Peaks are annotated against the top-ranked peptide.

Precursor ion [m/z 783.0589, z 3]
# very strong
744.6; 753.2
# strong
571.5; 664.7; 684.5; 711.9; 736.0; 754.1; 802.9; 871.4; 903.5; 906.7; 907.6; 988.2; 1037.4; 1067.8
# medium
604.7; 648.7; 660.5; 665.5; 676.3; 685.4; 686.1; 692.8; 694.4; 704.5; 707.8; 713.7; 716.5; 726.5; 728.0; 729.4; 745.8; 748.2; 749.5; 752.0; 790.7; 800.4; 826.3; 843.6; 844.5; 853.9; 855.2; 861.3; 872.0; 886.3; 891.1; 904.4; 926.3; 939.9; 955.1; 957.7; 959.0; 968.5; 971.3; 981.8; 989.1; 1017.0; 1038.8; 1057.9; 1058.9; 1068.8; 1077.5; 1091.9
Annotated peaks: 664.7 (y5), 571.5 (y10++), 684.5 (y12++ +PE), 753.2 (y13++ +H), 802.9 (y14++ +V), 871.4 (y15++ +H), 906.7 (y16++ +A), 988.2 (y17++ +Y), 1038.8 (y18++ +T), 744.6 (b7), 843.6 (b8 +V), 1077.5 (b10 +HP), 726.5 (b7-H2O), 745.8 (b7 M+1), 844.5 (b8 M+1)
Match: TLGTYAHVHPESGAFDRFVSR (99%)
Formula: C105H155N31O31; Calculated monoisotopic mass: 2346.1505 Da; Mass error: +1.8 ppm; Bonds covered: 10 of 20; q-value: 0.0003; Protein's organism: Haloferax volcanii; Stretches of unproven order: T1-G3, S12-D16, R17-R21

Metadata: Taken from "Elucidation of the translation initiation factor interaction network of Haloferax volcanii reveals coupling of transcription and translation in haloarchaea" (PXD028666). Source species: Haloferax volcanii. Proteins were cut into peptides with trypsin. For these measurements the instrument was LTQ Orbitrap Velos and fragmentation was done by CID. The fragment scans are low resolution (about ±0.5 m/z).